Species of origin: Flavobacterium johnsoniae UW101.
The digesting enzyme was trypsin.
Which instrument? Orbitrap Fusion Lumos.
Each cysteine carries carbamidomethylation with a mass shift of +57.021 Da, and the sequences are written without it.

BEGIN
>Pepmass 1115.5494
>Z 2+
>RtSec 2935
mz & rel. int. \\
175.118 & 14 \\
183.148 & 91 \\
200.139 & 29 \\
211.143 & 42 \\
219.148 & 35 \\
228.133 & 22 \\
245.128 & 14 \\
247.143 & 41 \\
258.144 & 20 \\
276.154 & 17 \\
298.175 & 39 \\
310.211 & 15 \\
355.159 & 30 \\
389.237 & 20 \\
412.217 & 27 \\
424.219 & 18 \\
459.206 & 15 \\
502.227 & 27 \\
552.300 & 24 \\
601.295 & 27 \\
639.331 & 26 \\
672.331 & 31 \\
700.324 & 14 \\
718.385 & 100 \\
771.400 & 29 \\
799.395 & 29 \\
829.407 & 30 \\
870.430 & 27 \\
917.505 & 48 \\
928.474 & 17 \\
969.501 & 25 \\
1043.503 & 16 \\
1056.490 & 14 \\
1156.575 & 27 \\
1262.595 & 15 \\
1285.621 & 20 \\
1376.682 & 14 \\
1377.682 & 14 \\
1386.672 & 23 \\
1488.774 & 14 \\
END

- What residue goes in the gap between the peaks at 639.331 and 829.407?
  A residue mass of 190.074, that of tryptophan (W) with oxidation to kynurenine, matches the observed gap of 190.076.

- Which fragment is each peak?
  y2 +EK = 276.154, y3 +I = 389.237, y4 +Y = 552.300, y5 +S = 639.331, y6 +W(+3.99) = 829.407, y7 +V = 928.474, y8 +D = 1043.503, y9 +L = 1156.575, y10 +E = 1285.621, y11 +T = 1386.672, b2 +VF = 247.143, y2-H2O = 258.144, a2 = 219.148, int(PIS) = 298.175, int(PISN) = 412.217, int(TELD) = 459.206

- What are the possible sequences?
  1. VFPISNWTELDVW(+3.99)SYIEK, 90%